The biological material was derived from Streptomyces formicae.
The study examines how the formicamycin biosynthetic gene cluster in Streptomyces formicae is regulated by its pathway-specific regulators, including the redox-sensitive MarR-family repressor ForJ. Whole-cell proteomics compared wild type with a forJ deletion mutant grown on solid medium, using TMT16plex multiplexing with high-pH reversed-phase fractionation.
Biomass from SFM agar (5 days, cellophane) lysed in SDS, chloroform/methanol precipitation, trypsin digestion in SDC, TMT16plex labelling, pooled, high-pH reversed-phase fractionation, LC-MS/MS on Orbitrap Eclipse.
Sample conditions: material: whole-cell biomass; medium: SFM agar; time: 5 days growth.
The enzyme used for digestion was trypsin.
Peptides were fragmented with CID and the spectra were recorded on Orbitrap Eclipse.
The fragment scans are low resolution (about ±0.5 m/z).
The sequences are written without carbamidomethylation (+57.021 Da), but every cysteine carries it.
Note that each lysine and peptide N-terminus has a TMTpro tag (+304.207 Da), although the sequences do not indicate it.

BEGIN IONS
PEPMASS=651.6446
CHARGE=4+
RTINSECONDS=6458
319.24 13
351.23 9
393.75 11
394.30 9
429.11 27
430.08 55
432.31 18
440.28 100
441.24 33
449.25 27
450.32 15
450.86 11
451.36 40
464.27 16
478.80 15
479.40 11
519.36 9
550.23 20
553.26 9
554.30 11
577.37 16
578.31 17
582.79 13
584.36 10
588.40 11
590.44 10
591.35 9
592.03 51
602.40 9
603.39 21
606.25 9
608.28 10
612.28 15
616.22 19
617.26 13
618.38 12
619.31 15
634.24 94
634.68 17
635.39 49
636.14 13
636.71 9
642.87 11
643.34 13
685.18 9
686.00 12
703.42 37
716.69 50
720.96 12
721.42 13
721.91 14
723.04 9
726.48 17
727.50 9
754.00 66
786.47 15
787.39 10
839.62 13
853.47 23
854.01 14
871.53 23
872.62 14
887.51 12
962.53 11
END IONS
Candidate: TLPVAIGGTAALAGVLAAAQLPPAR [0.90]
PTMs: only the fixed ones
Formula: C112[13C]7H204N30[15N]2O32
Calculated monoisotopic mass: 2602.5495 Da
Matched intensity: 15%
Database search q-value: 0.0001
Protein match: Putative membrane protein (KY5_7092c, A0A291QJW4)
Location: 274-298
Organism: Streptomyces formicae
Precursor neutral mass: 2602.549 Da
Residues the ladder does not order: T1-L2, P3-A5, I6-A13, G14-Q20, P22-R25
Interpreted peaks: {"440.28": "y4", "553.26": "y5 +L", "519.36": "b2 +TL", "786.47": "b5 +PVA", "720.96": "b13^2+", "588.40": "a3", "441.24": "y4 iso1"}